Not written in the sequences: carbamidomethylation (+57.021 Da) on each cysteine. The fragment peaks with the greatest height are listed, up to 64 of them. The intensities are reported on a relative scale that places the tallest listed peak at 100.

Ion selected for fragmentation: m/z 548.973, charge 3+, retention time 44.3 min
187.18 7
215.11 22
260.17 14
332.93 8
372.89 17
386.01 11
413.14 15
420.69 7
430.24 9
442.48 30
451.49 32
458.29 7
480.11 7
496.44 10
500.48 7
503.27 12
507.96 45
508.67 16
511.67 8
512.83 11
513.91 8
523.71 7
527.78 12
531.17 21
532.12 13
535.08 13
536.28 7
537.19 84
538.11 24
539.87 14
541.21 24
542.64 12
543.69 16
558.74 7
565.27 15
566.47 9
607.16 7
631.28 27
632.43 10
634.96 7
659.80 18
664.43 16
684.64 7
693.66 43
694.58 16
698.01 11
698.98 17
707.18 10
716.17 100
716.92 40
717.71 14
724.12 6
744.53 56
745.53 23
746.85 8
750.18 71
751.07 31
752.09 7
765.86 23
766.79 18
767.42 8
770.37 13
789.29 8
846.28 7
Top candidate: DVLNSASTLIEELIK, probability 0.99
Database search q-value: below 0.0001 | Order not fixed by the main ion series: N4-S5, A6-S7, T8-L9, E11-L13
Peaks accounted for:
  215.11 b2
  260.17 y2
  442.48 b9-H2O^2+ or b4
  451.49 b9^2+
  480.11 y8^2+
  507.96 b10^2+
  558.74 y10^2+
  631.28 y5
  632.43 y5 isotope
  659.80 y12^2+
  693.66 b13^2+
  716.17 y13^2+
  744.53 y6
  745.53 y6 isotope
  750.18 b14^2+
  765.86 y14^2+

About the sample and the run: Taxonomy: Eubacterium limosum. Experimental condition: strain: ATCC 8486; material: cells; medium: defined medium with 50 mM proline betaine; treatment: growth substrate proline betaine. The peptides come from proteins digested with trypsin. Instrument = Orbitrap Fusion. The fragment scans are low resolution (about ±0.5 m/z).